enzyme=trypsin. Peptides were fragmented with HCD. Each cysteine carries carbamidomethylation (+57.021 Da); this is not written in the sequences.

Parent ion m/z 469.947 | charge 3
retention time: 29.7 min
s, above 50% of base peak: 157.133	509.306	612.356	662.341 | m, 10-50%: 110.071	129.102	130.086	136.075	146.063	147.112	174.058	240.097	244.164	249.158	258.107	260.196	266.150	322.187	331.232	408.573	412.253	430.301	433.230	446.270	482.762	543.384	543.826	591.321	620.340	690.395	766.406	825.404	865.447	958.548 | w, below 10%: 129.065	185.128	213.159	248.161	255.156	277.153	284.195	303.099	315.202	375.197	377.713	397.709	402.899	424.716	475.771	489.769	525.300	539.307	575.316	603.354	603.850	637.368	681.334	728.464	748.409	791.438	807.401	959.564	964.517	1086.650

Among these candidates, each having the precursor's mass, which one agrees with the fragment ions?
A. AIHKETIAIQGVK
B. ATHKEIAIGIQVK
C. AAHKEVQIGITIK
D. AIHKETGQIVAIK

Chosen: D (AIHKETGQIVAIK). Tally of matched b and y ions: 8 for A, 3 for B, 2 for C and 16 for D.

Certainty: very strong, 99%
Peak annotations:
- y11++, 612.356
- a2, 157.133
- y1, 147.112
- y1-H2O, 129.102
- y4, 430.301
- y11+++, 408.573
- y5, 543.384
- y1-NH3, 130.086
- y3, 331.232
- y10++, 543.826
- b8, 865.447
- Imm-H, 110.071
- b8++, 433.230
- y12+++, 446.270
- y2, 260.196
- y9, 958.548
- QIVA internal, 412.253
- b3, 322.187
- b9++, 489.769
- b8-NH3++, 424.716
- IVA internal, 284.195
- b2, 185.128
- y11-NH3++, 603.850
- y7, 728.464
- y11-H2O++, 603.354
- y10, 1086.650
- b10++, 539.307